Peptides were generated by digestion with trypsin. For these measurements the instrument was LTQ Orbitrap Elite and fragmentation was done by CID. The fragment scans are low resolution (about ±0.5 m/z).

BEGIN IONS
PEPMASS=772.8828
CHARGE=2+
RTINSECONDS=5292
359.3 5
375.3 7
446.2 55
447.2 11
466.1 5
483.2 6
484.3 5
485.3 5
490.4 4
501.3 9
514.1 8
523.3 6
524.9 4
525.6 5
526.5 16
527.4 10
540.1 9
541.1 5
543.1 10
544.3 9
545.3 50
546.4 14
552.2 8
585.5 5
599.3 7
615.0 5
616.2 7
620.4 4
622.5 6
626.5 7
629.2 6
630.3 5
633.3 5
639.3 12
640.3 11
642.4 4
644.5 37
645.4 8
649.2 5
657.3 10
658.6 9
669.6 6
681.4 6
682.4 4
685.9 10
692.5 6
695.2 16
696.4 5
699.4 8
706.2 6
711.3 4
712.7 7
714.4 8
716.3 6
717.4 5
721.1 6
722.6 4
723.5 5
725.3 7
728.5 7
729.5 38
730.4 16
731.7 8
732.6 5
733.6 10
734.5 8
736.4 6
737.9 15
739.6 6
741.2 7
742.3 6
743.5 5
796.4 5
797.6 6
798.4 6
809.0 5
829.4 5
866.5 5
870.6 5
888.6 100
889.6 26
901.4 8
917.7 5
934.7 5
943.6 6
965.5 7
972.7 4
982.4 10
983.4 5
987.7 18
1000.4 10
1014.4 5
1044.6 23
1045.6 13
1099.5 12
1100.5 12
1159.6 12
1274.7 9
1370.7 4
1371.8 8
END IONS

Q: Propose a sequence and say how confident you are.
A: GVNDDGVDEVVSALR, almost certain, 99%

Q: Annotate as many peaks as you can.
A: 359.3 y3; 446.2 y4; 447.2 y4 iso1; 483.2 b5-H2O; 501.3 b5; 540.1 b6-H2O; 545.3 y5; 546.4 y5 iso1; 639.3 b7-H2O; 644.5 y6; 645.4 y6 iso1; 657.3 b7; 695.2 y13++; 888.6 y8; 889.6 y8 iso1; 901.4 b9; 982.4 b10-H2O; 987.7 y9; 1000.4 b10; 1044.6 y10; 1045.6 y10 iso1; 1099.5 b11; 1159.6 y11; 1274.7 y12